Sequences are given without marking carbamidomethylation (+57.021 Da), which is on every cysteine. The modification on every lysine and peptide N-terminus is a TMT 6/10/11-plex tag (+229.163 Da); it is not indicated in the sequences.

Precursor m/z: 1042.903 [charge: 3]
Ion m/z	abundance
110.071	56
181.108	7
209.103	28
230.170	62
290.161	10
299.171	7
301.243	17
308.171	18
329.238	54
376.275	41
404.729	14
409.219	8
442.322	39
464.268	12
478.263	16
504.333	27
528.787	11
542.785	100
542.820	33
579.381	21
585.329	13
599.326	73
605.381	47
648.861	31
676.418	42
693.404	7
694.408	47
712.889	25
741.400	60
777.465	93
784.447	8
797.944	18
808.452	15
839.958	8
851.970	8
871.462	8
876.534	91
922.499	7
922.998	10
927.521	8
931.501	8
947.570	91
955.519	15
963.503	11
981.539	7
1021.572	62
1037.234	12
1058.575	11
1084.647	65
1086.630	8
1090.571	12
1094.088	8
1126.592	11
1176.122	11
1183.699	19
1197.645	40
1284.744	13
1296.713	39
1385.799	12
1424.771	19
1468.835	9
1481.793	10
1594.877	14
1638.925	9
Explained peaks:
110.071	imm(H)
181.108	HA-CO internal
209.103	HA internal
230.170	intact tag
299.171	QGL internal
301.243	a1
308.171	VHA internal
329.238	b1
376.275	y1
404.729	b5^2+
409.219	TVHA internal
442.322	b2
478.263	b6^2+
504.333	y2
542.785	b7^2+
542.820	y8^2+
579.381	b3
599.326	b8^2+
605.381	y3
648.861	b9^2+
676.418	y4
693.404	y11^2+
694.408	b4
712.889	b10^2+
741.400	b11^2+
777.465	y5
797.944	b12^2+
808.452	b5
851.970	y14^2+
871.462	b13^2+
876.534	y6
927.521	a6
947.570	y7
955.519	b6
963.503	b15-H2O^2+
1021.572	precursor-CH4SO^3+
1037.234	precursor-NH3^3+
1090.571	b17^2+
1183.699	y9
1197.645	b8
1284.744	y10
1296.713	b9
1385.799	y11
1424.771	b10
1468.835	y12-CH4SO
1481.793	b11
1594.877	b12
1638.925	y14-CH4SO
Call: VLHDNFEIVQGLM(ox)TTVHAVTATQK
Match confidence: near certain
Modified residues: oxidation on M13; Elemental formula: C133[13C]8H230N34[15N]2O41S; Theoretical neutral mass: 3125.6949 Da; Explained intensity: 88%; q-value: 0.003; Source protein: Glyceraldehyde-3-phosphate dehydrogenase (D7RF64); Measured neutral mass: 3125.687 Da; Order not shown by the fragments: none

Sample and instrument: Organism of origin: Eriocheir sinensis. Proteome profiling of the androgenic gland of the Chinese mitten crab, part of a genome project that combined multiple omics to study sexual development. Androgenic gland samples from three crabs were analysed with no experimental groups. Sample details: material: androgenic gland. Protease used: trypsin. The mass spectrometer used was Q Exactive HF, with HCD as the fragmentation method.